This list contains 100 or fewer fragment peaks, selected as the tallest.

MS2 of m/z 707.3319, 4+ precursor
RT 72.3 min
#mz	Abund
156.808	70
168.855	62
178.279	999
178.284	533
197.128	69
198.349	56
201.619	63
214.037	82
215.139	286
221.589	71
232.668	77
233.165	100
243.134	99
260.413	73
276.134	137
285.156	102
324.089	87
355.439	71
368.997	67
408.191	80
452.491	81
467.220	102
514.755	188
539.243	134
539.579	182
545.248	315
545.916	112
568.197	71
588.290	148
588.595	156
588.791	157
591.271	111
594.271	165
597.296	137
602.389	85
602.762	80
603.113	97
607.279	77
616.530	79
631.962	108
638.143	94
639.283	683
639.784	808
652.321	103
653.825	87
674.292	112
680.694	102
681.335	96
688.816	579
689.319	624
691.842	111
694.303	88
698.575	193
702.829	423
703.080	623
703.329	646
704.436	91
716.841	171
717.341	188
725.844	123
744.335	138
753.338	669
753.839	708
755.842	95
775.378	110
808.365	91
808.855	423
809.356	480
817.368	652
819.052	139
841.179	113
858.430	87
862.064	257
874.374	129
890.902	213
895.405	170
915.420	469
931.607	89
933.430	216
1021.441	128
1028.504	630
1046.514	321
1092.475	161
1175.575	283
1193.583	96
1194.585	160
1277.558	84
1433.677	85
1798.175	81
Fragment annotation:
a2 215.139
b2 243.134
internal FQ 276.134
internal VGQ 285.156
y3 408.191
b7++ 467.220
b8-H2O++ 514.755
y4 545.248
b9-H2O++ 588.290
b9-H2O++ isotope 588.791
y15+++ 594.271
b9++ 597.296
y11-CH4SO++ 607.279
y16+++ 631.962
y11++ 639.283
y11++ isotope 639.784
b10-H2O++ 652.321
y5 674.292
y6-CH4SO 681.335
y12++ 688.816
y12++ isotope 689.319
parent-H2O++++ 702.829
parent-NH3++++ 703.080
parent-NH3++++ isotope 703.329
b11-H2O++ 716.841
b11-H2O++ isotope 717.341
b11++ 725.844
y13-H2O++ 744.335
y13++ 753.338
y13++ isotope 753.839
b12++ 775.378
y14-H2O++ 808.365
y14-NH3++ 808.855
y14-NH3++ isotope 809.356
y14++ 817.368
y20+++ 819.052
y21+++ 862.064
y7 874.374
y15++ 890.902
b7-H2O 915.420
b7 933.430
y8 1021.441
b8-H2O 1028.504
b8 1046.514
y9 1092.475
b9-H2O 1175.575
b9 1193.583
y11 1277.558
Call: ELEFREELFQEVGQAFEAEHNM(+15.99)K (prob. 0.99)
Intensity explained: 72%
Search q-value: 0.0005
Protein match: SPbeta prophage-derived aminoglycoside N(3')-acetyltransferase-like protein YokD (yokD, O32003)
Organism: Bacillus subtilis
Order taken from the database: E1-L2, F4-E7, G13-Q14, E17-A18, N21-K23

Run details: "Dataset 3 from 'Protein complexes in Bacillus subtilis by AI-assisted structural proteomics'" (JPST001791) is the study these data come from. The analysed material came from Bacillus subtilis subsp. subtilis str. 168. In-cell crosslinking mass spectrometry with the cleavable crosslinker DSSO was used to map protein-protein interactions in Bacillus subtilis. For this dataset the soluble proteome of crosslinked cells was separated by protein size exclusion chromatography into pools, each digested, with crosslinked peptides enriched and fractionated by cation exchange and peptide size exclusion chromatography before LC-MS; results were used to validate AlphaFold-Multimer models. Sample details: strain: 168; material: cells, soluble proteome; treatment: in-cell crosslinking with DSSO; extract: crosslinked peptides enriched by cation exchange and size exclusion chromatography. Digest: trypsin. What were the spectra measured on? Orbitrap Fusion Lumos.